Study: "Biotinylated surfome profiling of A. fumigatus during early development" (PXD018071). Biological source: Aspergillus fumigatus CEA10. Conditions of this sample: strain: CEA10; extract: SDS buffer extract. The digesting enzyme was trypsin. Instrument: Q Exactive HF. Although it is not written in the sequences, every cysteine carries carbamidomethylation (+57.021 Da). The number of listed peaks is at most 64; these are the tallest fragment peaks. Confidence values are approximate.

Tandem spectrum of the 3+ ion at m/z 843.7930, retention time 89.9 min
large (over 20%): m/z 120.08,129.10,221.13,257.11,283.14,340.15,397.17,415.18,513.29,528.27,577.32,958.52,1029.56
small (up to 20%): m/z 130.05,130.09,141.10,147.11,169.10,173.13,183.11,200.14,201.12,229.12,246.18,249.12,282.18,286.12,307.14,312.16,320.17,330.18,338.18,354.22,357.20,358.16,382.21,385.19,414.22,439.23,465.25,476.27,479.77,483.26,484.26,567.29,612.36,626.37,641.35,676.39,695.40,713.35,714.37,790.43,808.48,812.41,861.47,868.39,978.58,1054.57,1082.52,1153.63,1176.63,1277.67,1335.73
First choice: [+27.9949]-VETGIIKPGMVVTFAPANVTTEVK - high
Modified residues: formylation on the N-terminus; Precursor error: +0.5 ppm; Matched intensity: 78%; Bonds covered: 18 of 23; Precursor neutral mass: 2528.357 Da
Ion assignments:
120.08 → imm F
129.10 → y1-H2O
130.09 → y1-NH3
141.10 → internal-AP-CO
147.11 → y1
169.10 → internal-AP
173.13 → internal-VT-CO
183.11 → internal-VT-H2O
201.12 → internal-VT
221.13 → internal-TF-CO
229.12 → a2
246.18 → y2
249.12 → internal-TF
257.11 → b2
283.14 → internal-PAN
286.12 → internal-PGM
340.15 → b3-H2O
358.16 → b3
382.21 → internal-PANV
385.19 → internal-PGMV
397.17 → b4-H2O
414.22 → internal-KPGM
415.18 → b4
476.27 → y4
479.77 → y9(2+)
483.26 → internal-PANVT
484.26 → internal-PGMVV
528.27 → b5
577.32 → y5
641.35 → b6
676.39 → y6
790.43 → y7
861.47 → y8
958.52 → y9
1029.56 → y10
1054.57 → b10
1153.63 → b11
1176.63 → y11
1277.67 → y12
1335.73 → b13-H2O